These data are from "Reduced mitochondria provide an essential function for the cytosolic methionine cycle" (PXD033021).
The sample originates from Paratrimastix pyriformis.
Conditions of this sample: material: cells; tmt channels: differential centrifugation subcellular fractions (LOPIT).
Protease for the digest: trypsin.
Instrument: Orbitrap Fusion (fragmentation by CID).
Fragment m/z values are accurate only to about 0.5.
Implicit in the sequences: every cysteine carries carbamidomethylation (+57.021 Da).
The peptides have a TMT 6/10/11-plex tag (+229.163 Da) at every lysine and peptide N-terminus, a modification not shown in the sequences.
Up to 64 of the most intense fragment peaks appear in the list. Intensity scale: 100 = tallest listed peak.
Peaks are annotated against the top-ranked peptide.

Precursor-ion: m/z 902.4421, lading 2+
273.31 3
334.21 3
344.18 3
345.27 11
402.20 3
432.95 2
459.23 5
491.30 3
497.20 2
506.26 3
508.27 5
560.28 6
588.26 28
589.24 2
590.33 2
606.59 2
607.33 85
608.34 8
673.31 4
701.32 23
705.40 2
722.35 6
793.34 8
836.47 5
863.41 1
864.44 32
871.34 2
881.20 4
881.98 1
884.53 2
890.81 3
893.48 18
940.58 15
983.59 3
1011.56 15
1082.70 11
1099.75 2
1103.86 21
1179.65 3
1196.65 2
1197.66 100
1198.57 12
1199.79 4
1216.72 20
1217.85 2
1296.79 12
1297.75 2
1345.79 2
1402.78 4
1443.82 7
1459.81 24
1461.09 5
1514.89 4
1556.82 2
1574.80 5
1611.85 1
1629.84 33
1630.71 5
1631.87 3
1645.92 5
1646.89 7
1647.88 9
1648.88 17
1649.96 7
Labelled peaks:
  508.27 y4+
  607.33 y5+
  722.35 y6+
  793.34 y7+
  940.58 y8+
  1103.86 y9+
  1216.72 y10+
  1345.79 y11+
  1402.78 y12+
  1459.81 y13+
  345.27 b1+
  402.20 b2+
  459.23 b3+
  588.26 b4+
  701.32 b5+
  864.44 b6+
  1011.56 b7+
  1082.70 b8+
  1197.66 b9+
  1296.79 b10+
  1443.82 b11+
  1514.89 b12+
  1629.84 b13+
  273.31 y2-NH3+
  344.18 y3-NH3+
  491.30 y4-NH3+
  590.33 y5-NH3+
  705.40 y6-NH3+
  1179.65 b9-H2O+
  1611.85 b13-H2O+
  560.28 a4+
  836.47 a6+
  983.59 a7+
  893.48 precursor-H2O++
  589.24 b4+ isotope
  608.34 y5+ isotope
  1198.57 b9+ isotope
  1217.85 y10+ isotope
  1297.75 b10+ isotope
  1630.71 b13+ isotope
Candidate: DGGELYFADVFADR [99%]
Modifications: only the fixed ones
Monoisotopic mass: 1802.8678 Da
Error: +1.0 ppm
Bond coverage: 13 of 13
Order not shown by the fragments: none